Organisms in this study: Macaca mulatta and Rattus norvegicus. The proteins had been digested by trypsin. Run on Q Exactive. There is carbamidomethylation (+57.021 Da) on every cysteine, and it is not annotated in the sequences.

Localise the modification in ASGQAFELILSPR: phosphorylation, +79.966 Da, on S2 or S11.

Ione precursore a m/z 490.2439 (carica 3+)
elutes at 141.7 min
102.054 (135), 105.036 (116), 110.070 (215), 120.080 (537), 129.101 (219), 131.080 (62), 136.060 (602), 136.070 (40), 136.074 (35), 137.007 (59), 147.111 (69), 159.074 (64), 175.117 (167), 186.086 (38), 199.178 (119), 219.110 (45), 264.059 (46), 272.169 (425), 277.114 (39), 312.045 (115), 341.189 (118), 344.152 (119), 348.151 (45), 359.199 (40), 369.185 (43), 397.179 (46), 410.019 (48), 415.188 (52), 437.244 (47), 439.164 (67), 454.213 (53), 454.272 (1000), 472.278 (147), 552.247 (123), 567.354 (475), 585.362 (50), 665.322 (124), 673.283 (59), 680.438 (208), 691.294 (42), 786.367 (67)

Assigned site S11: ASGQAFELILS[+79.9663]PR. S11, not S2, is consistent with b4 at 344.152, y3 at 439.164 and y4 at 552.247.

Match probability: 99%
Assignments: 175.12 [y1]; 272.17 [y2]; 439.16 [y3]; 552.25 [y4]; 159.07 [b2]; 344.15 [b4]; 415.19 [b5]; 691.29 [b7]; 341.19 [y3-H3PO4]; 454.27 [y4-H3PO4]; 567.35 [y5-H3PO4]; 680.44 [y6-H3PO4]; 397.18 [b5-H2O]; 673.28 [b7-H2O]; 786.37 [b8-H2O]; 131.08 [a2]; 186.09 [internal GQ]; 219.11 [internal AF]; 277.11 [internal FE]; 348.15 [internal AFE]; 102.05 [immonium E]; 120.08 [immonium F]